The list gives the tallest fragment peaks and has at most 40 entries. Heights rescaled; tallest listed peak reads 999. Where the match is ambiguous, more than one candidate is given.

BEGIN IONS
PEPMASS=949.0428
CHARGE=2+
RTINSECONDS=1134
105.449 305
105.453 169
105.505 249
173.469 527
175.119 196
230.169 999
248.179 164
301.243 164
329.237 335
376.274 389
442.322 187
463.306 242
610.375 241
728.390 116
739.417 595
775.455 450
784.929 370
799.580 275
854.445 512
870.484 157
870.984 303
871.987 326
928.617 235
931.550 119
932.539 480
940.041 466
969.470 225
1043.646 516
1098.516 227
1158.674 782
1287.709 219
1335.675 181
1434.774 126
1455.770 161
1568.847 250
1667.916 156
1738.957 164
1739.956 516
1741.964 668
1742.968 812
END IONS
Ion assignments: 376.274 -> y1; 463.306 -> y2; 610.375 -> y3; 739.417 -> y4; 854.445 -> y5; 969.470 -> y6; 1098.516 -> y7; 1455.770 -> y8; 728.390 -> y8(2+); 1568.847 -> y9; 784.929 -> y9(2+); 329.237 -> b1; 442.322 -> b2; 799.580 -> b3; 928.617 -> b4; 1043.646 -> b5; 1158.674 -> b6; 1287.709 -> b7; 1434.774 -> b8; 301.243 -> a1; 940.041 -> prec-H2O(2+); 230.169 -> intact tag
Call: [+229.1629]-VLK[+229.1629]EDDEFSK[+229.1629], almost certain, 99%
Modified residues: a TMT 6/10/11-plex tag on the N-terminus, a TMT 6/10/11-plex tag on K3 and a TMT 6/10/11-plex tag on K10; Precursor mass error: -5.4 ppm; Bonds covered: 9 of 9; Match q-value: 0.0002; Protein: Initiation factor 2 beta-like protein (CTHT_0051270, G0SDC3); Protein positions: 136-145; Neutral mass: 1896.071 Da

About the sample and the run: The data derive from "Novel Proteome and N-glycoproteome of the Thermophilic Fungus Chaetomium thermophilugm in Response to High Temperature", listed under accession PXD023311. Derived from Thermochaetoides thermophila. Sample details: strain: CGMCC 3.17990; material: mycelium; medium: CCM medium; time: 3 days growth; temperature: 30, 50 and 55 °C mixed in one TMT set; fraction: 10. The digestion used trypsin. Fragment spectra were generated by HCD and measured on Q Exactive Plus.